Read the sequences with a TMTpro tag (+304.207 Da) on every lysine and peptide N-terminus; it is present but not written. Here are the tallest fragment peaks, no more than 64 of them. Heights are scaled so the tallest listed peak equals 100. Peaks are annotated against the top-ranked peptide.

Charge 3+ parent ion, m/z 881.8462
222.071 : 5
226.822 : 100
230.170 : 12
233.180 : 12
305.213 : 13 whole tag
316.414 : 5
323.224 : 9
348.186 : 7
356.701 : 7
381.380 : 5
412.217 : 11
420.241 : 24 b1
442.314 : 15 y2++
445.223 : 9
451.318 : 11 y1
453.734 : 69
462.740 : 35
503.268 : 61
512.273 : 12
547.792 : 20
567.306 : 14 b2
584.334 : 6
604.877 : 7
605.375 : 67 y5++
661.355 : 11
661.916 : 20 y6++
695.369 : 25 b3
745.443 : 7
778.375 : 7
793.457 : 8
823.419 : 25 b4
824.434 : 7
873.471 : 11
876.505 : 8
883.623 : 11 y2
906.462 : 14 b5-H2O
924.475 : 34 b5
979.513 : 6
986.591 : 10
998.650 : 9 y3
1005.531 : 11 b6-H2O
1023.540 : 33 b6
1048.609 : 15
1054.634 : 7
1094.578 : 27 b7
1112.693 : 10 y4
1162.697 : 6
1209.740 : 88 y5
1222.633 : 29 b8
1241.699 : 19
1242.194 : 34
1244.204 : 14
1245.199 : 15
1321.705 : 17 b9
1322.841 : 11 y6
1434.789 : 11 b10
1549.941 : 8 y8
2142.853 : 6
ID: DFQQTVAQVLPNDKK
Certainty: confident, 99%
Alternative assignments: none found
PTMs: only the fixed ones
Molecular formula: C100[13C]21H198N24[15N]6O34
Calculated monoisotopic mass: 2642.5213 Da
Precursor error: -1.7 ppm
Matched intensity: 47%
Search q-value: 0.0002
Organism: Bdellovibrio bacteriovorus
Order not fixed by the main ion series: none

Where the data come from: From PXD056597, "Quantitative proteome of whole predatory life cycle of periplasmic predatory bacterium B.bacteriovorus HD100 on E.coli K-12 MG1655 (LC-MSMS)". The sample material stems from Bdellovibrio bacteriovorus HD100. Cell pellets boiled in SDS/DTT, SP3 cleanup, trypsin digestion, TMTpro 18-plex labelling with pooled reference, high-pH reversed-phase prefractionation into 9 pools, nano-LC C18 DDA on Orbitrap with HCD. Protease for the digest: trypsin. The measurements were made on Orbitrap Fusion Lumos.